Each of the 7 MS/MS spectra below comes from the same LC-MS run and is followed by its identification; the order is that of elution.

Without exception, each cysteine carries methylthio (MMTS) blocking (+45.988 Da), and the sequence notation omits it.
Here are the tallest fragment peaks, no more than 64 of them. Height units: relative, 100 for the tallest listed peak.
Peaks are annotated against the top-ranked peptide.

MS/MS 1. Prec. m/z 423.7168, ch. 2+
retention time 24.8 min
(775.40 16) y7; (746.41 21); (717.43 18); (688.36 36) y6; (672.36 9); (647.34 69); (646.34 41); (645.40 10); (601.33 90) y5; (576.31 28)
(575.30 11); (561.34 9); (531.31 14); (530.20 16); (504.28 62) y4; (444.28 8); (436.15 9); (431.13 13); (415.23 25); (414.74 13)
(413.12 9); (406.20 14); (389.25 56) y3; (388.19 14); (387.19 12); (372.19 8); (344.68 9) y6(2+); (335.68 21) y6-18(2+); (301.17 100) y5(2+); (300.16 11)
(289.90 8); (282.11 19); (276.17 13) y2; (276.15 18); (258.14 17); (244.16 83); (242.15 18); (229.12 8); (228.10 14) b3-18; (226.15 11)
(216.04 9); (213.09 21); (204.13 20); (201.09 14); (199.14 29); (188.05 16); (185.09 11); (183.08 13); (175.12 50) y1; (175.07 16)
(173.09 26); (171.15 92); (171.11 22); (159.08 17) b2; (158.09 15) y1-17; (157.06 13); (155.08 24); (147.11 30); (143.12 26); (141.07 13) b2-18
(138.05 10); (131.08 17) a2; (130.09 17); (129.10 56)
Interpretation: ASSPDITR (confidence 99%)
Elemental formula: C34H59N11O14; Calculated mass: 845.4243 Da; Bonds covered: 7 of 7; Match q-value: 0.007; From protein: DEK-C domain-containing protein (AXG93_2958s1190, A0A176VFR9)

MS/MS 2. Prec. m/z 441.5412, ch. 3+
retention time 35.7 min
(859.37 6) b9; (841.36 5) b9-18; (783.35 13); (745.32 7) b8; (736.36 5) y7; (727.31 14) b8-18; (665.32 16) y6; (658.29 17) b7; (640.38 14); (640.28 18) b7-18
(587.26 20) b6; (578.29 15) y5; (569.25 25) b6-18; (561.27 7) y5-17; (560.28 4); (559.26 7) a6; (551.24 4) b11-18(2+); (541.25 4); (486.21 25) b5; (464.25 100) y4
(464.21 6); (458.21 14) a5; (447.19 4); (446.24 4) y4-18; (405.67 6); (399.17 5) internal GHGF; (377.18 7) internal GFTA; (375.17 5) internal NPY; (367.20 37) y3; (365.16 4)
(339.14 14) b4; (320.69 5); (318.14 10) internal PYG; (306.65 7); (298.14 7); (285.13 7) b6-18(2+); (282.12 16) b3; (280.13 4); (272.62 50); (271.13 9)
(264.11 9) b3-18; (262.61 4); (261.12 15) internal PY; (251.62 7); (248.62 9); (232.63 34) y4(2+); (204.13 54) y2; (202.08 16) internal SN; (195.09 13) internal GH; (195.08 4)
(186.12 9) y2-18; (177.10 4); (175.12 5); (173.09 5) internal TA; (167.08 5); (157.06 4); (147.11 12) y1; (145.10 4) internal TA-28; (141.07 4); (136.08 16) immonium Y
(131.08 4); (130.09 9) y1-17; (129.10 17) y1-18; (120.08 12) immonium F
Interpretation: SGHGFTASNPYGK (confidence 99%)
Elemental formula: C58H83N17O19; Calculated mass: 1321.6051 Da; Bonds covered: 10 of 12; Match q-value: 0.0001; From protein: ATP-dependent RNA helicase (AXG93_4875s1170, A0A176WML7)

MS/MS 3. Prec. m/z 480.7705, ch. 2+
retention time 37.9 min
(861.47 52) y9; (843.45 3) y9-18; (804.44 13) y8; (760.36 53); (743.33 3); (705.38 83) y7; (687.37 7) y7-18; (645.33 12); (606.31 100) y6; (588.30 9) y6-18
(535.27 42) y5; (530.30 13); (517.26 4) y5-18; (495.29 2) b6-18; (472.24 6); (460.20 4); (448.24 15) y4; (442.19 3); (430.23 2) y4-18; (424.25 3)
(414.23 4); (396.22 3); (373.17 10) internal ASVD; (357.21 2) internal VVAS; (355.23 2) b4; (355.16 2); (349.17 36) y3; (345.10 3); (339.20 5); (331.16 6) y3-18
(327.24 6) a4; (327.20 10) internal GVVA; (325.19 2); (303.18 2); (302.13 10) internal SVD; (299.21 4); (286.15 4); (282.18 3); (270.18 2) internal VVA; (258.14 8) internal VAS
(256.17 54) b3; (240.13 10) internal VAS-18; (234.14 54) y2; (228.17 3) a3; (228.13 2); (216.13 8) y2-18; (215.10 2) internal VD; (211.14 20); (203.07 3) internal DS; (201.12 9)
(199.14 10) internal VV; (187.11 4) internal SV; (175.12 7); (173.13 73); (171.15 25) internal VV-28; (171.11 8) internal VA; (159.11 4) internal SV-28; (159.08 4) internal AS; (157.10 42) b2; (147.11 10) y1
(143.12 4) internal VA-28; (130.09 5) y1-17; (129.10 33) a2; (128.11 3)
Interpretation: VGVVASVDSK (confidence 99%)
Elemental formula: C41H73N11O15; Calculated mass: 959.5288 Da; Bonds covered: 9 of 9; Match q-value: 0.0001

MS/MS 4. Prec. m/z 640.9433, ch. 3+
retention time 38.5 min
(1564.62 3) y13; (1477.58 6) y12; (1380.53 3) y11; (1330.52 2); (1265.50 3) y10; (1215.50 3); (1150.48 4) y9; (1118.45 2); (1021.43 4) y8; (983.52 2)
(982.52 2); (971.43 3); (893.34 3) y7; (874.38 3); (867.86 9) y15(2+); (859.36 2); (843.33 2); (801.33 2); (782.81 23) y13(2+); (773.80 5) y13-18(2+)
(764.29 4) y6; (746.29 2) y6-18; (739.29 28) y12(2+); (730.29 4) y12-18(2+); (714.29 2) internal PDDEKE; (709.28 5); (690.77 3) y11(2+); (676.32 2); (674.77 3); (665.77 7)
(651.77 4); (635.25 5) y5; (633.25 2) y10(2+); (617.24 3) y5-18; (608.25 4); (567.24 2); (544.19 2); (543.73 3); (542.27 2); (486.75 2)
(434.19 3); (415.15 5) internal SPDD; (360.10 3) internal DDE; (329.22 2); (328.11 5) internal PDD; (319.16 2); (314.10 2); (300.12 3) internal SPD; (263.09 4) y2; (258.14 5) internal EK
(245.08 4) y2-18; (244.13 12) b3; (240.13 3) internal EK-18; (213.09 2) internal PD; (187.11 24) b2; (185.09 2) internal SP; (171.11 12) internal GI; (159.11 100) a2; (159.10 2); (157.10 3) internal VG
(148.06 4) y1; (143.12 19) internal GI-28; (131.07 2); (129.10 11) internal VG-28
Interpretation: SVGISPDDEKEEKDEDE (confidence 99%)
Elemental formula: C77H121N19O38; Calculated mass: 1919.8120 Da; Bonds covered: 13 of 16; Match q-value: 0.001

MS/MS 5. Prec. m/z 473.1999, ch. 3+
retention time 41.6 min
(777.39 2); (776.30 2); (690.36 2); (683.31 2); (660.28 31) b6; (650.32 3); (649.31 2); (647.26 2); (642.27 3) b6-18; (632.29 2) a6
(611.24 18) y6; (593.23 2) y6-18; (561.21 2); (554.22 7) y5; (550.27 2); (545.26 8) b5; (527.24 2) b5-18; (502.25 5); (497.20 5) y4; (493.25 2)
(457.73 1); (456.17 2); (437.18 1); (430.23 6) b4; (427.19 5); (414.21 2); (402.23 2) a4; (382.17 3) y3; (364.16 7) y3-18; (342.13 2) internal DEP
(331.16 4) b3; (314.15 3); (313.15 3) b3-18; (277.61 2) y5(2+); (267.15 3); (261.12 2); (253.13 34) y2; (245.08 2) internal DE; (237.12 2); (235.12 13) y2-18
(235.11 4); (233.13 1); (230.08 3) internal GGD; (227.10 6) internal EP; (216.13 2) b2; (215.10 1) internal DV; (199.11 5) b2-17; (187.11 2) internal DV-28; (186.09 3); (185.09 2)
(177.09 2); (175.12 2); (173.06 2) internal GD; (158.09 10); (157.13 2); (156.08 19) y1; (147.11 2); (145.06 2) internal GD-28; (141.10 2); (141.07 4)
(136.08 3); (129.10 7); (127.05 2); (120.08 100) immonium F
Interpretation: KSDVDDFGGDEPH (confidence 99%)
Elemental formula: C59H84N16O25; Calculated mass: 1416.5794 Da; Bonds covered: 11 of 12; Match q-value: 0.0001

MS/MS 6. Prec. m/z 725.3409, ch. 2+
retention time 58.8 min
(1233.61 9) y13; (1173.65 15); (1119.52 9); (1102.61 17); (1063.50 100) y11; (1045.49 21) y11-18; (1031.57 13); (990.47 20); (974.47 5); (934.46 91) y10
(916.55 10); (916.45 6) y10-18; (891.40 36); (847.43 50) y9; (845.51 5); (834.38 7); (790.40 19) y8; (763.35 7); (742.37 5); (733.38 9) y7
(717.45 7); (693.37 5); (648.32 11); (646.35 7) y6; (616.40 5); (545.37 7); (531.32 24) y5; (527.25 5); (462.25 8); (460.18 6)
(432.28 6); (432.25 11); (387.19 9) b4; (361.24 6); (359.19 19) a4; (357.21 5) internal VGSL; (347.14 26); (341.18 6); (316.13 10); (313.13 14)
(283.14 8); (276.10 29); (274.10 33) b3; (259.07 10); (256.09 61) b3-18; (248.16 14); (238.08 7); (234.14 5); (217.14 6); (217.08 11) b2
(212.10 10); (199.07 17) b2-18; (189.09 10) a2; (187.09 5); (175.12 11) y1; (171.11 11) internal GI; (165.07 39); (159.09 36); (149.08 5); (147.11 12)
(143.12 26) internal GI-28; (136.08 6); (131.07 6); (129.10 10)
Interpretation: DTGIESGGSDVGSLR (confidence 99%)
Elemental formula: C57H96N18O26; Calculated mass: 1448.6743 Da; Bonds covered: 10 of 14; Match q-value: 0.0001; From protein: BAT2 N-terminal domain-containing protein (AXG93_1487s1160, A0A176WN51)
Likely also present: M(+15.99)QAADAQTALAITK/2 at m/z 724.87, with 147.11: y1; 248.16: y2; 276.10: b2; 347.14: b3; 361.24: y3; 432.28: y4; 545.37: y5; 616.40: y6; 717.45: y7; 845.51: y8; 916.55: y9; 1031.57: y10; 1102.61: y11; 1173.65: y12

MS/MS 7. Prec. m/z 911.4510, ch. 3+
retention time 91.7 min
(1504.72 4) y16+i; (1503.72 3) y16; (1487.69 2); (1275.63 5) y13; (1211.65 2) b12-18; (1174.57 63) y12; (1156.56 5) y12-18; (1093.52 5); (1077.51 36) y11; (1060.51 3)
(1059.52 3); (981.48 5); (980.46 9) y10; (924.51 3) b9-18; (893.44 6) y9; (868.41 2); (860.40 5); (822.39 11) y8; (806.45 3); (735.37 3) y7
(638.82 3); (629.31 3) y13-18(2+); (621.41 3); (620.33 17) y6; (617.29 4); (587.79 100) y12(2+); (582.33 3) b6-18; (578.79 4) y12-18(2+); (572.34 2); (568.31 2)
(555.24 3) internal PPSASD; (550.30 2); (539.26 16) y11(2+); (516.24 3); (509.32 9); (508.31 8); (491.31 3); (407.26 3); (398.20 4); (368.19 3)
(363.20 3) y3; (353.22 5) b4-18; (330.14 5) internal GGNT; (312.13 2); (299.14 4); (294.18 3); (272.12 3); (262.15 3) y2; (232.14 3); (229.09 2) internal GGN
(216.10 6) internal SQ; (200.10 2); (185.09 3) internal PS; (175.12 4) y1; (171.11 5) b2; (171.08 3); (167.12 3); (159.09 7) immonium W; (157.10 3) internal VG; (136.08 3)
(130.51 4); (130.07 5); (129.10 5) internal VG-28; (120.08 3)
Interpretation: IGISQTVGWTSVGGNTPPSASDGSLTSR (confidence 90%)
Elemental formula: C115H186N34O43; Calculated mass: 2731.3413 Da; Bonds covered: 13 of 27; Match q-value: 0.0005

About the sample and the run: The specimen is from Marchantia polymorpha. Protease used: trypsin. Fragmentation: HCD; instrument: Orbitrap Exploris 480.